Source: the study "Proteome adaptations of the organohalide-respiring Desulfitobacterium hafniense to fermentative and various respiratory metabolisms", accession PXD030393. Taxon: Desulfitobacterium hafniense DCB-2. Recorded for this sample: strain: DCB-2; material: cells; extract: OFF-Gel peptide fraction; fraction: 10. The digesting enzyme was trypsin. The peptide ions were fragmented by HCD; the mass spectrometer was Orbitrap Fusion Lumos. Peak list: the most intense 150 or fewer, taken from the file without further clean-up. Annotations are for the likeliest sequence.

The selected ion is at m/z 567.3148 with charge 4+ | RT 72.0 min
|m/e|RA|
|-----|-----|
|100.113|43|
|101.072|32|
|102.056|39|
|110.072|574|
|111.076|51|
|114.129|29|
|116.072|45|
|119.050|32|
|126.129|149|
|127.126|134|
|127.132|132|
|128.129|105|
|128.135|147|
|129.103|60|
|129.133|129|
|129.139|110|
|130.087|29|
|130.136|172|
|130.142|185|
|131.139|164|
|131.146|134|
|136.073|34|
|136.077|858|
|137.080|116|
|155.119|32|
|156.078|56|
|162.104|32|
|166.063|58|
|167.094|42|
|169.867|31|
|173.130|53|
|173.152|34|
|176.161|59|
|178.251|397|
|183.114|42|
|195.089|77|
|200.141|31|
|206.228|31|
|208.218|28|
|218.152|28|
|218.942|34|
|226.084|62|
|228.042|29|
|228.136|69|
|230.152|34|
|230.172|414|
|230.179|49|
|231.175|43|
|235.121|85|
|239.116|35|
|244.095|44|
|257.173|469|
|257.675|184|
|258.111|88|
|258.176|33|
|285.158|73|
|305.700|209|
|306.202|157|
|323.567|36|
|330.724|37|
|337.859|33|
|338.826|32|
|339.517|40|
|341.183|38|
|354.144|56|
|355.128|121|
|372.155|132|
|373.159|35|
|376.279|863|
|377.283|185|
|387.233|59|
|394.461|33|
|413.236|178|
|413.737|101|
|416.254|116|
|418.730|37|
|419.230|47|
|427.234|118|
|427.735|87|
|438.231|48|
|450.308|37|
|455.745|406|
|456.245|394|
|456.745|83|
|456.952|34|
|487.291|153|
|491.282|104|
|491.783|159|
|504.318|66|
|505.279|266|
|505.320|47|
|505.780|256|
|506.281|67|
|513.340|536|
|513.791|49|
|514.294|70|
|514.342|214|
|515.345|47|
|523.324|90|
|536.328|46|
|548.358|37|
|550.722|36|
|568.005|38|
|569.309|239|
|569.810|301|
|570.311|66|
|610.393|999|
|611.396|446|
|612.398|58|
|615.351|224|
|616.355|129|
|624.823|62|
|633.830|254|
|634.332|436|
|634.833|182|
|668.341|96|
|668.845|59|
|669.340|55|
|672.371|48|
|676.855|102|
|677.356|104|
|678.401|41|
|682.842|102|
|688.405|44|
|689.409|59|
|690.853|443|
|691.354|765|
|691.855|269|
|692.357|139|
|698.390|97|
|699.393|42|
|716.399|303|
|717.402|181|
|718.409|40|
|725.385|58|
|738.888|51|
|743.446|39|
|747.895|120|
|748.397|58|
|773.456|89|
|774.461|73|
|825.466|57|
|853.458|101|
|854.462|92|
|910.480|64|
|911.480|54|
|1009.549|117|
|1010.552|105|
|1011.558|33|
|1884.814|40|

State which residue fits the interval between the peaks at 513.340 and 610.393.
Taking the difference yields 97.053, in agreement with proline (P), residue mass 97.053.

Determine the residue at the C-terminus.
K, that is, lysine.

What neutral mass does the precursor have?
2265.230 Da [(m/z − 1.00728) × 4].

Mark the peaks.
- y1 +K(tmt), 376.279
- y2 +H, 513.340
- y2++, 257.173
- y3 +P, 610.393
- y3++, 305.700
- y4 +Y, 773.456
- y4++, 387.233
- b1 +(tmt)-W, 416.254
- b2 +A, 487.291
- b3 +Q, 615.351
- b4 +T, 716.399
- b5 +H, 853.458
- b5++, 427.234
- b6 +G, 910.480
- b6++, 455.745
- b7 +V, 1009.549
- b7++, 505.279
- b8++ +Q, 569.309
- b9++ +E, 633.830
- b10++ +N, 690.853
- b4-H2O, 698.390
- b9-H2O++, 624.823
- b11-NH3++, 738.888
- a4, 688.405
- a5, 825.466
- internal HG-CO, 167.094
- internal HG, 195.089
- internal VQ-CO, 200.141
- internal EN-H2O, 226.084
- internal VQ, 228.136
- internal PH, 235.121
- internal TH, 239.116
- internal EN, 244.095
- internal QE, 258.111
- internal GVQ, 285.158
- internal QEN-H2O, 354.144
- internal QEN, 372.155
- imm Q, 101.072
- imm E, 102.056
- imm H, 110.072
- imm Y, 136.077
- cleaved tag, 230.172
- reporter ion, 126.129
- reporter ion, 127.126
- reporter ion, 127.132
- reporter ion, 128.129
- reporter ion, 128.135
- reporter ion, 129.133
- reporter ion, 129.139
- reporter ion, 130.136
- reporter ion, 130.142
- reporter ion, 131.139
- reporter ion, 131.146
- imm H isotope, 111.076
- imm Y isotope, 137.080
- cleaved tag isotope, 231.175
- y2++ isotope, 257.675
- y2++ 2nd isotope, 258.176
- y3++ isotope, 306.202
- internal QEN isotope, 373.159
- y1 isotope, 377.283
- b5++ isotope, 427.735
- b6++ isotope, 456.245
- b6++ 2nd isotope, 456.745
- b7++ isotope, 505.780
- b7++ 2nd isotope, 506.281
- y2 isotope, 514.342
- y2 2nd isotope, 515.345
- b8++ isotope, 569.810
- b8++ 2nd isotope, 570.311
- y3 isotope, 611.396
- y3 2nd isotope, 612.398
- b3 isotope, 616.355
- b4-H2O isotope, 699.393
- b4 isotope, 717.402
- b4 2nd isotope, 718.409
- y4 isotope, 774.461
- b5 isotope, 854.462
- b6 isotope, 911.480
- b7 isotope, 1010.552
- b7 2nd isotope, 1011.558

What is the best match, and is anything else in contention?
1) (tmt)-WAQTHGVQENIYPHK(tmt), confident, 99%

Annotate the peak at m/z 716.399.
The peak at m/z 716.399 belongs to b4, i.e. the first 4 residues (WAQT), charge 1+.

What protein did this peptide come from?
Tyrosine recombinase XerC (xerC, B8FPN6), residues 254 to 268.